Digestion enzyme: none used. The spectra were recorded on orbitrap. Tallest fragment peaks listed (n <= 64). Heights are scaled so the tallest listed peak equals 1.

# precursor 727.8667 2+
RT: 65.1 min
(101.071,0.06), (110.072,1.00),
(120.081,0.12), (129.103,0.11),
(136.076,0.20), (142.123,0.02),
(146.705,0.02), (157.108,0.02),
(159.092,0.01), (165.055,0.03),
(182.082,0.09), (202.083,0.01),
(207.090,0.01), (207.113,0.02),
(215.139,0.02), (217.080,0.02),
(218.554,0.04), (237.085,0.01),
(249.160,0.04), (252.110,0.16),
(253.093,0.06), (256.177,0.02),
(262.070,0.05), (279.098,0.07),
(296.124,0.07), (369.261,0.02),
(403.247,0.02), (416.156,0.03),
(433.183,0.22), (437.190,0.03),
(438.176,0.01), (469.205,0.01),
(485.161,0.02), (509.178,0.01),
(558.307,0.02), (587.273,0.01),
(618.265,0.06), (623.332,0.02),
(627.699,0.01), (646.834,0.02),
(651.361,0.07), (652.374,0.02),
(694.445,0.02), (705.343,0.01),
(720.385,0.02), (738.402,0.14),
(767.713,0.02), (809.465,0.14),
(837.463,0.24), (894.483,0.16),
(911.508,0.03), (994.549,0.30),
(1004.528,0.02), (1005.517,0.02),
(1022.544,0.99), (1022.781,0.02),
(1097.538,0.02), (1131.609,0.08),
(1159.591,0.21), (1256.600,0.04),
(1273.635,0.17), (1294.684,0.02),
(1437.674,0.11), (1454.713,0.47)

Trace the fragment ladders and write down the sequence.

The precursor's neutral mass is 1453.719 Da, given m/z 727.8667 and charge 2+.

y-ion ladder, read starting at the C-terminus, from H2O plus a proton (19.018):
y1 182.082: +163.064 = Y
y2 296.124: +114.042 = N
y3 433.183: +137.059 = H
y5 618.265: +185.082 = a gap that fits A + N, or G + Q (order open)
Whole peptide (MH+) minus the last y ion: 836.46 = an unresolved gap

The b-ion series, read from the N-terminus, with a start of 1.007 (one proton):
b2 256.177: +255.170 = a gap that fits R + V (order open)
b3 403.247: +147.070 = F
b5 651.361: +248.114 = a gap that fits F + T (order open)
b6 738.402: +87.041 = S
b7 837.463: +99.061 = V
b8 894.483: +57.020 = G
b9 1022.544: +128.061 = Q
b10 1159.591: +137.047 = H
b11 1273.635: +114.044 = N
Beyond the last b ion, up to the whole peptide (MH+, less water): 163.08 = Y

Combined: [gap 255.170]F[gap 248.114]SVGQHNY. These steps give only the mass of each gap.

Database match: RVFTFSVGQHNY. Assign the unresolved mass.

The gap of 255.170 is RV, calculated 255.170.
The gap of 248.114 is TF, calculated 248.116.
The whole peptide comes to 1453.710 Da, against 1453.719 measured.

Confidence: almost certain
Assigned peaks: y1+ at 182.082, y2+ at 296.124, y3+ at 433.183, y5+ at 618.265, b2+ at 256.177, b3+ at 403.247, b5+ at 651.361, b6+ at 738.402, b7+ at 837.463, b8+ at 894.483, b9+ at 1022.544, b10+ at 1159.591, b11+ at 1273.635, y2-NH3+ at 279.098, y3-NH3+ at 416.156, b6-H2O+ at 720.385, b9-H2O+ at 1004.528, b9-NH3+ at 1005.517, a7+ at 809.465, a9+ at 994.549, a10+ at 1131.609, precursor+ at 1454.713, int HN at 252.110, int GQHN at 437.190, imm(Q) at 101.071, imm(H) at 110.072, imm(F) at 120.081, imm(Y) at 136.076